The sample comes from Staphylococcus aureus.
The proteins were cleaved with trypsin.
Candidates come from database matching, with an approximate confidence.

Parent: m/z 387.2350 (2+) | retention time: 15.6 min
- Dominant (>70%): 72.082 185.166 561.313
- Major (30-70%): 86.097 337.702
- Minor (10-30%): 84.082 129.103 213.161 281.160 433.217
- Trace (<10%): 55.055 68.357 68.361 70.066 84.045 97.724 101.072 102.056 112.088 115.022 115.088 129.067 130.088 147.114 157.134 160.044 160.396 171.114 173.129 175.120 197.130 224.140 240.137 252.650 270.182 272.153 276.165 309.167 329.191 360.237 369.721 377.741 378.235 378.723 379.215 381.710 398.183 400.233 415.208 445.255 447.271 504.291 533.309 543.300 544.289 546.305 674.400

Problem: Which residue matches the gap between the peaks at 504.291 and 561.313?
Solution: Gap: 57.022 | Match: glycine (G) | Residue mass: 57.021

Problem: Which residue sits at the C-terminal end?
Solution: Lysine, written K.

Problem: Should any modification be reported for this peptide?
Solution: No modification to report.

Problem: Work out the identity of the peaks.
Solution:
  147.11 y(1) +K
  360.24 y(3) +GR
  447.27 y(4) +S
  224.14 y(4) 2+
  504.29 y(5) +G
  252.65 y(5) 2+
  561.31 y(6) +G
  281.16 y(6) 2+
  674.40 y(7) +L
  337.70 y(7) 2+
  213.16 b(2) +VL
  270.18 b(3) +G
  129.10 y(1)-H2O
  130.09 y(1)-NH3
  543.30 y(6)-H2O
  544.29 y(6)-NH3
  272.15 y(6)-H2O 2+
  329.19 y(7)-NH3 2+
  185.17 a(2)
  378.24 precursor-H2O 2+
  378.72 precursor-NH3 2+
  171.11 int. LG
  72.08 imm(V)
  84.08 imm(K-NH3)
  86.10 imm(L/I)
  112.09 imm(R-NH3)

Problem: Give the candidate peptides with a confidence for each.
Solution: VLGGSGRK (confidence 0.99)

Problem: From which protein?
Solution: Large ribosomal subunit protein uL14 (rplN, Q99S31), residues 24 to 31.

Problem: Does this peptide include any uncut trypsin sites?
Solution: Yes, 1; the enzyme did not cut after R7.

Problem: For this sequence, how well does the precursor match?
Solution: The calculated m/z comes out at 387.2350, for an error of -0.1 ppm.